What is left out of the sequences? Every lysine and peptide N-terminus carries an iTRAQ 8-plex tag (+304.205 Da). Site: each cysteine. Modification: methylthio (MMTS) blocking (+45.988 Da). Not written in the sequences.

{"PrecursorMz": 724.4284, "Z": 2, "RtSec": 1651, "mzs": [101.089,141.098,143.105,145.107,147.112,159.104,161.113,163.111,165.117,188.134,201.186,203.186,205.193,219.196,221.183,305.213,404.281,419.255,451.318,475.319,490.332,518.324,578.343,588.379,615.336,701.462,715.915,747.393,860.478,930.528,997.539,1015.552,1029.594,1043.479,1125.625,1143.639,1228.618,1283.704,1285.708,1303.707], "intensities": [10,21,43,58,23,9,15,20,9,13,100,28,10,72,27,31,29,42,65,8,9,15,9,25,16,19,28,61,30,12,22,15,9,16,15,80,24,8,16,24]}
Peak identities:
m/z 305.21: intact tag
m/z 419.26: b1
m/z 451.32: y1
m/z 490.33: a2
m/z 518.32: b2
m/z 588.38: y2
m/z 615.34: b3-NH3
m/z 701.46: y3
m/z 715.92: precursor-NH3++
m/z 747.39: b4
m/z 860.48: b5
m/z 930.53: y5
m/z 997.54: b6
m/z 1029.59: y6
Match: NVNDIHK
P(correct): 99%
Mods: only the fixed ones; Chemical formula: C49[13C]14H106N18[15N]2O18; Matched intensity: 35%; Backbone bonds with an ion: 5 of 6; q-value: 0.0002

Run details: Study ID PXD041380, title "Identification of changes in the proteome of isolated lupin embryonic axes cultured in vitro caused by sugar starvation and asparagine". Organisms in this study: Lupinus albus and Lupinus mutabilis. Axes ground in liquid nitrogen, Tris buffer extraction, TCA/acetone precipitation, FASP digestion, iTRAQ 8plex labelling, pooled, high-pH reversed-phase fractionation (25 fractions), LC-MS/MS on Q Exactive. Recorded for this sample: material: embryonic axes; time: 96 h in vitro culture; medium: Heller medium. Proteins were digested with trypsin. Instrument for these spectra: Q Exactive.